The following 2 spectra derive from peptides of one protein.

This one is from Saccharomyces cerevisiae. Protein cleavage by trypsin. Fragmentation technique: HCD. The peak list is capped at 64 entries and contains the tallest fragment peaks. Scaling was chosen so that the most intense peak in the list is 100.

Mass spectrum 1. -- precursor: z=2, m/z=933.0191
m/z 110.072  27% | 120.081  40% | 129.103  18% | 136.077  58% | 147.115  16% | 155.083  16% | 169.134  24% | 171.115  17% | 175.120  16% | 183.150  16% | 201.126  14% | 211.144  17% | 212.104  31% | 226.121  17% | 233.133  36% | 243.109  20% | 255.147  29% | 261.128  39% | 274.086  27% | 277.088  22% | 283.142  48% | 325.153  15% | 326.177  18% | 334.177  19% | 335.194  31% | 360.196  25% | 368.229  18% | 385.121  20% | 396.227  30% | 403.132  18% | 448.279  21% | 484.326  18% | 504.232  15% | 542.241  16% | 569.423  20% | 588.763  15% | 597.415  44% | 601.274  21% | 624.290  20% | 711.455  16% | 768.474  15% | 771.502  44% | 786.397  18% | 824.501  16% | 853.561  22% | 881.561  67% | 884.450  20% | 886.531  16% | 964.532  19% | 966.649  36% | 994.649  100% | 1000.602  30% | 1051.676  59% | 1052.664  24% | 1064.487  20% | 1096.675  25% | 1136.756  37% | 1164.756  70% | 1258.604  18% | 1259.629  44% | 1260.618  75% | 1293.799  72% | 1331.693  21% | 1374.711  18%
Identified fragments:
mz,ion
484.326,b(4)
597.415,b(5) +I
711.455,b(7) +GG
768.474,b(8) +G
881.561,b(9) +I
994.649,b(10) +I
1051.676,b(11) +G
1164.756,b(12) +L
1293.799,b(13) +E
966.649,a(10)
1136.756,a(12)
136.077,imm(Y)
Ranked matches:
  RLTIIGGGIIGLEM[+15.9949]GSVY (confident, 99%)

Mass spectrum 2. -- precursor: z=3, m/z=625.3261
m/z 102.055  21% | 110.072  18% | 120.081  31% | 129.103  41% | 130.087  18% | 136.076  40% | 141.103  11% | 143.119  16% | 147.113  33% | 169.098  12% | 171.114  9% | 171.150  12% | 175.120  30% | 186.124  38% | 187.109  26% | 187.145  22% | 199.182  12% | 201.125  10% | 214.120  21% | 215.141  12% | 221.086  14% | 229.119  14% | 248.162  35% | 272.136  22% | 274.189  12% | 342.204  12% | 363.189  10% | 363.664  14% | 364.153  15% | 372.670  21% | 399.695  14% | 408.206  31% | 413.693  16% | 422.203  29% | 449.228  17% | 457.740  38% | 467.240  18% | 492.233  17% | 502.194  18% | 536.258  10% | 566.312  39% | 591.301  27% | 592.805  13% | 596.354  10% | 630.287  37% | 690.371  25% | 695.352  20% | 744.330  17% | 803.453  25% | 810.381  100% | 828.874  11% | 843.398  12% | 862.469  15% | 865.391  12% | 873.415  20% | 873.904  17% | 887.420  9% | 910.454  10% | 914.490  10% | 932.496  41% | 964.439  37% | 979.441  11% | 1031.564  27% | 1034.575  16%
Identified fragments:
mz,ion
147.113,y(1) +K
248.162,y(2) +T
363.189,y(3) +D
492.233,y(4) +E
591.301,y(5) +V
690.371,y(6) +V
803.453,y(7) +I
932.496,y(8) +E
1031.564,y(9) +V
272.136,b(2) +RN[+0.9840]
502.194,b(4) +DD
630.287,b(5) +K
744.330,b(6) +N
372.670,b(6)++
843.398,b(7) +V
422.203,b(7)++
536.258,b(9)++ +VE
592.805,b(10)++ +I
129.103,y(1)-H2O
130.087,y(1)-NH3
914.490,y(8)-H2O
363.664,b(6)-H2O++
364.153,b(6)-NH3++
413.693,b(7)-NH3++
342.204,int VEI
102.055,imm(E)
Ranked matches:
  RN[+0.9840]DDKNVVEIVVEDTK (confident, 98%)

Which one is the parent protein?
Dihydrolipoyl dehydrogenase, mitochondrial (LPD1, P09624).

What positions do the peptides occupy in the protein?
RLTIIGGGIIGLEMGSVY (206-223), RNDDKNVVEIVVEDTK (273-288).

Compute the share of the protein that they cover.
34 of 499 residues (7%).